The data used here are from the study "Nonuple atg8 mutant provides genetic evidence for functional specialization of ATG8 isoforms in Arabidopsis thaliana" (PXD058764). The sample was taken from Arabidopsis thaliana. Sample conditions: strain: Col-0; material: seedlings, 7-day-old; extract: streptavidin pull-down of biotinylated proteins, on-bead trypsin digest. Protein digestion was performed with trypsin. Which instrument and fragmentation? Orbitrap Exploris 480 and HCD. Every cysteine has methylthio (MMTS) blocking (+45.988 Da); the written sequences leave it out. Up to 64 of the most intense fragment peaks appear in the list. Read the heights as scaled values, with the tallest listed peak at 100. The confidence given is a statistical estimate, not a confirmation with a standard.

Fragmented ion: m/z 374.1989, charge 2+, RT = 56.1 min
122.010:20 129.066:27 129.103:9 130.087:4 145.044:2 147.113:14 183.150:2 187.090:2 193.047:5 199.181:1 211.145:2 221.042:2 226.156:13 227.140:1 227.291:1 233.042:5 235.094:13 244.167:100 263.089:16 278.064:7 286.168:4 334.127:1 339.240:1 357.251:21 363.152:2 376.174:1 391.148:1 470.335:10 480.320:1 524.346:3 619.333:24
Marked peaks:
147.113: y(1)
244.167: y(2)
357.251: y(3)
470.335: y(4)
619.333: y(5)
129.066: b(2)
278.064: b(3)
391.148: b(4)
129.103: y(1)-H2O
130.087: y(1)-NH3
226.156: y(2)-H2O
227.140: y(2)-NH3
339.240: y(3)-H2O
363.152: a(4)
183.150: int(LP-CO)
193.047: int(AC-CO)
211.145: int(LP)
221.042: int(AC)
235.094: int(CL-CO)
263.089: int(CL)
334.127: int(ACL)
376.174: int(CLL)
Best hit: GACLLPK
Reliability: high
Elemental formula: C32H58N8O8S2
Precursor mass error: +1.8 ppm
Bond coverage: 5 of 6
From protein: Albumin (ALB, P02769)
Residues: 198-204
Order not shown by the fragments: G1-A2